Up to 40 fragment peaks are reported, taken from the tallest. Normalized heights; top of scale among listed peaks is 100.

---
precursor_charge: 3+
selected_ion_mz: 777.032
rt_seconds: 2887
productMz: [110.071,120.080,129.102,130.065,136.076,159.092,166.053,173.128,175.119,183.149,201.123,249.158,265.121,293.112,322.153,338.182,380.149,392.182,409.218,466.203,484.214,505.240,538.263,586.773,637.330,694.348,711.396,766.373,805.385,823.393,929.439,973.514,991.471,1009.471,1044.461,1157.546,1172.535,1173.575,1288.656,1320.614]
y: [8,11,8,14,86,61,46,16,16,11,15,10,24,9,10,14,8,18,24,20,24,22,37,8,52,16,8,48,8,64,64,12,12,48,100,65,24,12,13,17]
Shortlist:
- ASHSTPIEWYLDYEVEAYR	high
Chemical formula: C107H149N25O34
Intensity explained: 81%
Backbone bonds with an ion: 13 of 18
Residues whose order the peaks leave open: A1-T5, P6-I7
Identified fragments: [(1044.46, "y(8)"), (136.08, "imm. Y"), (1157.55, "y(9)"), (929.44, "y(7)"), (823.39, "b(8)"), (159.09, "imm. W"), (637.33, "y(5)"), (766.37, "y(6)"), (1009.47, "b(9)"), (538.26, "y(4)"), (1172.54, "b(10)"), (484.21, "b(5)"), (265.12, "YE-CO internal"), (409.22, "y(3)"), (505.24, "b(9)++"), (466.20, "b(5)-H2O"), (392.18, "YLD internal"), (1320.61, "y(10)"), (694.35, "b(7)"), (175.12, "y(1)"), (338.18, "y(2)"), (293.11, "YE internal"), (586.77, "b(10)++"), (805.39, "b(8)-H2O"), (110.07, "imm. H")]

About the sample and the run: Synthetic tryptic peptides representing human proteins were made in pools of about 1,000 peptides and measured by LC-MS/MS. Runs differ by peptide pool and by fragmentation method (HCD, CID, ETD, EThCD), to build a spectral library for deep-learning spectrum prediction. Instrument used: Orbitrap Fusion ETD. Fragmentation used: HCD. The peptides are synthetic standards.